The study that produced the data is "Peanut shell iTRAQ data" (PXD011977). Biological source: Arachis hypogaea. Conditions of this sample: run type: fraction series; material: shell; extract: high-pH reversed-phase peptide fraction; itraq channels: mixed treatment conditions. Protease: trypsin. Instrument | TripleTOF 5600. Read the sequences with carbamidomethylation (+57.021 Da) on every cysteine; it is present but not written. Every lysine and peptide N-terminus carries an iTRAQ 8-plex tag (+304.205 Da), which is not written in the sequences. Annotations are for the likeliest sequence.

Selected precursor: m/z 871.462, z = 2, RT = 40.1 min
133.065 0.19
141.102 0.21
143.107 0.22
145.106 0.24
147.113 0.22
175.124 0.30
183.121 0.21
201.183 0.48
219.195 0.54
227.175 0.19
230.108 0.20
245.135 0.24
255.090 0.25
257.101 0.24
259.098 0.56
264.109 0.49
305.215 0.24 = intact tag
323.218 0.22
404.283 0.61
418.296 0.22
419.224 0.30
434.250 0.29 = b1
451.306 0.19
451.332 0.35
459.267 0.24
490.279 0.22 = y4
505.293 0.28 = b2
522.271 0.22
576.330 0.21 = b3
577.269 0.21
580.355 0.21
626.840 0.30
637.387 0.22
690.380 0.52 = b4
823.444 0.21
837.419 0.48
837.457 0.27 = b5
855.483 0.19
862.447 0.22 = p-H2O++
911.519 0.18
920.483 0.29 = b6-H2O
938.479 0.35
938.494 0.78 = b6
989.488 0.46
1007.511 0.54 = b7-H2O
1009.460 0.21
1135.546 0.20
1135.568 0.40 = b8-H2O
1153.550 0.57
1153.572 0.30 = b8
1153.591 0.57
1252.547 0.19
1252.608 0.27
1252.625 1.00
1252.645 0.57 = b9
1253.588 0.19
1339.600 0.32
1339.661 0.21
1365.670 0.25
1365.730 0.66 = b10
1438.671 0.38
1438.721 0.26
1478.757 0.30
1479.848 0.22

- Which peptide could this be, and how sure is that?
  {"EAANFTSQVIIMN": 0.99}

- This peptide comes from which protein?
  Elongation factor 1-alpha (Ahy_A09g041498, A0A445BD10), residues 333 to 345 (not unique: other genes encoding it, 2).